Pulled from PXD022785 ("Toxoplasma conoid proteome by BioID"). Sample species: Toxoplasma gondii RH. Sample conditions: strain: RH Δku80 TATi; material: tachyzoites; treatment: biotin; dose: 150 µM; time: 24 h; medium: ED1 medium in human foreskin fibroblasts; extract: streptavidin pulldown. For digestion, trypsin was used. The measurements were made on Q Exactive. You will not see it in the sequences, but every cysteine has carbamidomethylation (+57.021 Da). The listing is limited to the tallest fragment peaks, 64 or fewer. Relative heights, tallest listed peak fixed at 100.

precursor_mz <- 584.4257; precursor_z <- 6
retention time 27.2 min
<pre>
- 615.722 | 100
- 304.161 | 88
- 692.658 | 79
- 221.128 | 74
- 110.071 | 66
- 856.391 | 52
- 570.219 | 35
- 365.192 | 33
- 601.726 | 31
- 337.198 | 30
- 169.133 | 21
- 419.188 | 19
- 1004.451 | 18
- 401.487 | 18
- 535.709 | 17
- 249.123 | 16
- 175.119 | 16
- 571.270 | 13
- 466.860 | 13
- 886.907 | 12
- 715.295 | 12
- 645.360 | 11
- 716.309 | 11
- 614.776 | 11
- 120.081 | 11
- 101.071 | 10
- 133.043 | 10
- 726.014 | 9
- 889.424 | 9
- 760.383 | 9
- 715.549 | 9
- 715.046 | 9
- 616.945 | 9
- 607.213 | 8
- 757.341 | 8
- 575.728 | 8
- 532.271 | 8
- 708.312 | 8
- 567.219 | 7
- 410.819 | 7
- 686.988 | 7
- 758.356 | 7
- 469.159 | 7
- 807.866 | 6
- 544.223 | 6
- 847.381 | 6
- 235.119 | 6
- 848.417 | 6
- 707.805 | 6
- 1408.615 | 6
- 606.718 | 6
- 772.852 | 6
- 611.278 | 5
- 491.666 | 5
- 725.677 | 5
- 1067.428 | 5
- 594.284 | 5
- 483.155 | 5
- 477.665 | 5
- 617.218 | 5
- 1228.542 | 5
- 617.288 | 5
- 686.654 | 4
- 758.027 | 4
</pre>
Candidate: TFQCSHHGDCPVGGLHPTVGESHDEDLLDER
Match confidence: high, 99%
Precursor error: -0.1 ppm | Explained intensity: 72% | Bond coverage: 19 of 30 | Source protein: Alveolin domain containing intermediate filament IMC14 (BN1205_073840, V4YVB5) | Taxon: Toxoplasma gondii
Annotated peaks:
175.119 → y1
304.161 → y2
419.188 → y3
532.271 → y4
645.360 → y5
760.383 → y6
889.424 → y7
1004.451 → y8
1228.542 → y10
614.776 → y10²⁺
707.805 → y12²⁺
757.341 → y13²⁺
807.866 → y14²⁺
856.391 → y15²⁺
616.945 → y16³⁺
692.658 → y19³⁺
725.677 → y20³⁺
758.027 → y21³⁺
249.123 → b2
535.709 → b9²⁺
615.722 → b10²⁺
410.819 → b10³⁺
847.381 → y15-H2O²⁺
607.213 → b5-NH3
606.718 → b10-H2O²⁺
221.128 → a2
235.119 → int. HP
365.192 → int. GGLH
571.270 → int. PTVGES
101.071 → immonium Q
110.071 → immonium H
120.081 → immonium F
133.043 → immonium C(cam)
708.312 → y12²⁺ iso1
726.014 → y20³⁺ iso1
758.356 → y21³⁺ iso1